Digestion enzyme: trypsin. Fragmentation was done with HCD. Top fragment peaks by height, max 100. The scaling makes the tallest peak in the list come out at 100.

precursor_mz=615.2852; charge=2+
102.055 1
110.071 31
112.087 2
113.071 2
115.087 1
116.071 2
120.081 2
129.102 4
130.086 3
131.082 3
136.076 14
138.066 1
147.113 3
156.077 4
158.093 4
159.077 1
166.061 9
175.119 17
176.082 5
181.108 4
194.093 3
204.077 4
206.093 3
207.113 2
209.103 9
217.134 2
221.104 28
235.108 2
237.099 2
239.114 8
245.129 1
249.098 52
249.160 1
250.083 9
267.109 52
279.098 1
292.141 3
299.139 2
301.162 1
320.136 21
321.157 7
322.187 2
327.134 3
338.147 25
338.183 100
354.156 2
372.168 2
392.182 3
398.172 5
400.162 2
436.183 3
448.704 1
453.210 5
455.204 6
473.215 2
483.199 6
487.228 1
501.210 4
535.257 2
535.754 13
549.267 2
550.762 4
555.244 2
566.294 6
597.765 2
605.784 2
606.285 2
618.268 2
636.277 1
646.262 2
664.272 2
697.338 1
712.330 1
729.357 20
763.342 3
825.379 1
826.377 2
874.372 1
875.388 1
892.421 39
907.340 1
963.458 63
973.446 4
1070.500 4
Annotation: 175.119: y1, 338.183: y2, 453.210: y3, 566.294: y4, 729.357: y5, 892.421: y6, 963.458: y7, 550.762: y8++, 267.109: b2, 338.147: b3, 501.210: b4, 664.272: b5, 158.093: y1-NH3, 321.157: y2-NH3, 436.183: y3-NH3, 549.267: y4-NH3, 712.330: y5-NH3, 875.388: y6-NH3, 249.098: b2-H2O, 320.136: b3-H2O, 483.199: b4-H2O, 646.262: b5-H2O, 874.372: b7-H2O, 102.055: a1, 239.114: a2, 473.215: a4, 636.277: a5, 181.108: internal HA-CO, 207.113: internal AY-CO, 209.103: internal HA, 235.108: internal AY, 279.098: internal DY, 299.139: internal YY-CO, 327.134: internal YY, 372.168: internal HAY, 392.182: internal YID, 398.172: internal AYY, 555.244: internal YYID, 110.071: H immonium, 112.087: R-NH3 immonium, 136.076: Y immonium
What it could be:
#1 EHAYYIDYR	99%
Elemental formula: C57H76N14O17 | Share of listed intensity explained: 78% | Bonds covered: 8 of 8